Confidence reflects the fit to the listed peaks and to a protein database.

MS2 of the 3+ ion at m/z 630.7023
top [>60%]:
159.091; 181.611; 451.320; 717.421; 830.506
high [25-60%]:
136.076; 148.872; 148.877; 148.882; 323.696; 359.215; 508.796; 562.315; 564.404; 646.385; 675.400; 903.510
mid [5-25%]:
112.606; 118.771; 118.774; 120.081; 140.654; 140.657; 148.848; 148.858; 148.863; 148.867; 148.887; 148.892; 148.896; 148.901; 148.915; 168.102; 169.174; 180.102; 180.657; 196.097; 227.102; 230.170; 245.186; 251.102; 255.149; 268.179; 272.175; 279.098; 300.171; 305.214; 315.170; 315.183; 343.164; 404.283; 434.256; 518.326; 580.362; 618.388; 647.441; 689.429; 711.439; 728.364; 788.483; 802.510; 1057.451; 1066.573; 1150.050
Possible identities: {"[TMTpro]-EQLIDYLM[Oxidation]LK[TMTpro]": "99%"}
Molecular formula: C74[13C]14H146N14[15N]4O24S
Calculated monoisotopic mass: 1889.0829 Da
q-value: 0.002
Species: Homo sapiens
Marked peaks:
y1: 451.320
y2: 564.404
y3: 711.439
b1: 434.256
b2: 562.315
b3: 675.400
b4: 788.483
b5: 903.510
b6: 1066.573
y3-64: 647.441
imm(Y): 136.076
whole tag: 305.214

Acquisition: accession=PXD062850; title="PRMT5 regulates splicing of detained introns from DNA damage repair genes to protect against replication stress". This sample is of Homo sapiens origin. Sample conditions: material: Merkel cell carcinoma cells. The proteins underwent trypsin digestion. Instrument used: Orbitrap Eclipse. Fragmentation used: HCD.